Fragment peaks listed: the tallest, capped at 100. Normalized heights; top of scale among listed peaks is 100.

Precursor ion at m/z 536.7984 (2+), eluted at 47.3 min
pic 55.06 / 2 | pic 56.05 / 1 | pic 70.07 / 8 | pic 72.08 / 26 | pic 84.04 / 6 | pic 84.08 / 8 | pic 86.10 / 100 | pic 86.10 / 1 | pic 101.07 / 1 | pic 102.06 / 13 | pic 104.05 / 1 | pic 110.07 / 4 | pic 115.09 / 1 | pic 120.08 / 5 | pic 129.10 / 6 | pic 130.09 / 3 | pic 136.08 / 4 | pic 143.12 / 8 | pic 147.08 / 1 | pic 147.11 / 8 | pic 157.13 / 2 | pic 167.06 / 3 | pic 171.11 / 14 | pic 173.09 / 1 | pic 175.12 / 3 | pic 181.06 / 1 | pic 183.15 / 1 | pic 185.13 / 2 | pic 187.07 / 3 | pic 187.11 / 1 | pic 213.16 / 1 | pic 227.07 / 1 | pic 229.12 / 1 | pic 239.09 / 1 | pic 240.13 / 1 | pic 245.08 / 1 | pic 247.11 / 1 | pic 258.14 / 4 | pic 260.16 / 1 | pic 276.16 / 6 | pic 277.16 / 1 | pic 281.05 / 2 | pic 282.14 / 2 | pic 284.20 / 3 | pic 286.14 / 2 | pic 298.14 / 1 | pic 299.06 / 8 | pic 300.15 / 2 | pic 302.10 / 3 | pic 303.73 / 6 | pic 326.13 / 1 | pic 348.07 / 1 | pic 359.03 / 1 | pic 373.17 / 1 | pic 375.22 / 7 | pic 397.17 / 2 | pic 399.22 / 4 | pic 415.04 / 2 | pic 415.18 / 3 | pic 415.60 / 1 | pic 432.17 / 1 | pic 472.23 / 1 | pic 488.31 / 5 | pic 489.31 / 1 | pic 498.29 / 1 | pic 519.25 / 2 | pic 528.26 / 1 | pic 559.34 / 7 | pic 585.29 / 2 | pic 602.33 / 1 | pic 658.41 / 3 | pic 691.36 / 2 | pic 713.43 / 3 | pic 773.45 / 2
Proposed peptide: LGEDVALVEK
Probability correct: 99%
Chemical formula: C47H81N11O17
Theoretical neutral mass: 1071.5812 Da
Intensity explained: 75%
Bonds covered: 8 of 9
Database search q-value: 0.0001
Protein's organism: Fructobacillus tropaeoli
Neutral mass: 1071.582 Da
Labelled peaks: 72.08 (immonium V), 84.04 (immonium E-H2O), 84.08 (immonium K-NH3), 86.10 (immonium L/I), 102.06 (immonium E), 129.10 (y1-H2O), 130.09 (y1-NH3), 143.12 (a2), 147.11 (y1), 157.13 (int AL-CO), 171.11 (b2), 185.13 (int AL), 187.07 (int GE), 213.16 (int LV), 227.07 (int ED-H2O), 229.12 (int VE), 245.08 (int ED), 258.14 (y2-H2O), 276.16 (y2), 282.14 (b3-H2O), 284.20 (int VAL), 286.14 (int DVA), 300.15 (b3), 302.10 (int GED), 375.22 (y3), 397.17 (b4-H2O), 399.22 (int DVAL), 415.18 (b4), 488.31 (y4), 559.34 (y5), 585.29 (b6), 658.41 (y6), 773.45 (y7)

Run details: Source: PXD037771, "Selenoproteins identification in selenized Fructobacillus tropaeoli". Sample source (organism): Fructobacillus tropaeoli. Sample conditions: strain: CRL 2034; material: cell-free extract; medium: MRSf; time: 24 h growth; extract: size-exclusion chromatography selenium peak fraction, trypsin digest. Cleavage enzyme: trypsin. Spectra were recorded on Q Exactive HF using HCD fragmentation.